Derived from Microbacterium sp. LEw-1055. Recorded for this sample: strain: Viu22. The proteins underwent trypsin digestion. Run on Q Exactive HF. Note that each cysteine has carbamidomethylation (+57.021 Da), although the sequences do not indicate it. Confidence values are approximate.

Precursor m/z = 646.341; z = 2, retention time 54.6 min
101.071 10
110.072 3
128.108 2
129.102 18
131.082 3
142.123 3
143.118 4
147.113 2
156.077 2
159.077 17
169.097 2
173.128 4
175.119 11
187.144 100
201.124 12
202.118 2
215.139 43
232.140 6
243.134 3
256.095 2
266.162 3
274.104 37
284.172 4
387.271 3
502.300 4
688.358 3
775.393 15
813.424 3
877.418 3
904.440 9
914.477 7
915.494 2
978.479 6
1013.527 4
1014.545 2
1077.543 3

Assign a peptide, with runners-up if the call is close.
TIVTGIEM(+15.99)FHK
Estimated probability: 99%

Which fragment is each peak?
a2 187.144 | b2 215.139 | y1-H2O 129.102 | int(TG) 159.077 | int(VT) 201.124 | y8-CH4SO 914.477 | y8 978.479 | y2 284.172 | int(VT-CO) 173.128 | Imm-H 110.072 | y7 877.418 | int(TG-CO) 131.082 | y7-CH4SO 813.424 | y9 1077.543 | y2-H2O 266.162 | int(IE) 243.134 | y1 147.113

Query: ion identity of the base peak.
That peak, m/z 187.144, is a2: the first 2 residues (TI), charge 1+, minus CO.

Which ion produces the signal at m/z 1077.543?
Ion y9 is the peak at m/z 1077.543: the last 9 residues (VTGIEMFHK), charge 1+.

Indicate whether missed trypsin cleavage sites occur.
Zero.

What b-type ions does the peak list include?
b2.